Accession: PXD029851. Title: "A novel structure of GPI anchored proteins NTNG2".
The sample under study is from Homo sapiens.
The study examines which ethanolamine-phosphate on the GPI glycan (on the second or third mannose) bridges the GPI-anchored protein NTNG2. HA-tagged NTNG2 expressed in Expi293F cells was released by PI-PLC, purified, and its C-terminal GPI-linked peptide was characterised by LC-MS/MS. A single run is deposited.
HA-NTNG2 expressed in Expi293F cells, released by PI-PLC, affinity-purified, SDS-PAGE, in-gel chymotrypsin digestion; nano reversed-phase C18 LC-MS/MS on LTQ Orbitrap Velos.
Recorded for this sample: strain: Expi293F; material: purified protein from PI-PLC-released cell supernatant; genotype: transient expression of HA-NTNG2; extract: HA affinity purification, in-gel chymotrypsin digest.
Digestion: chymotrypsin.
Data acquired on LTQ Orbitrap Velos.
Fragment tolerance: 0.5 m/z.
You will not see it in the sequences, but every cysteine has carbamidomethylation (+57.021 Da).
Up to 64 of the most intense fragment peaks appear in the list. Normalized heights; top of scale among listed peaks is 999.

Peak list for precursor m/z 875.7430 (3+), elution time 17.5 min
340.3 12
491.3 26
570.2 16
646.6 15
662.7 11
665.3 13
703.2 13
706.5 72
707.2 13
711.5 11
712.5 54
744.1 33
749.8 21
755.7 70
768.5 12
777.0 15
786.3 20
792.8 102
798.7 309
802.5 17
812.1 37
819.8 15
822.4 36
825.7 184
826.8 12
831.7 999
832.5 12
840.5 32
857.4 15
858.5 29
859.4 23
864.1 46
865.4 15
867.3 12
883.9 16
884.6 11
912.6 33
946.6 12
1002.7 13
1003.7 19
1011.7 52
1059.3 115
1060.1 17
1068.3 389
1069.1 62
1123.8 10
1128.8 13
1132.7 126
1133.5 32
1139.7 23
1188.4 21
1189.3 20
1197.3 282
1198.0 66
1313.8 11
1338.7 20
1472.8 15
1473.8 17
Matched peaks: 491.3 -> y4+, 706.5 -> y15-H2O++, 744.1 -> y16++, 812.1 -> b20++, 831.7 -> b21-H2O++, 840.5 -> b21++, 1059.3 -> b26-H2O++, 1068.3 -> b26++, 1132.7 -> b27++, 1139.7 -> b14+, 1188.4 -> b28-H2O++, 1197.3 -> b28++
Call: QGAGGPGPGGFGAQGPKGGSGSGPTIEEVD (0.90)
Modified residues: none | Error: -1.2 ppm | Share of listed intensity explained: 58% | Cleavages seen: 6 of 29 | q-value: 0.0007 | From protein: Heat shock 70 kDa protein 1A (HSPA1A, P0DMV8) | Location: 612-641 | Organism: Homo sapiens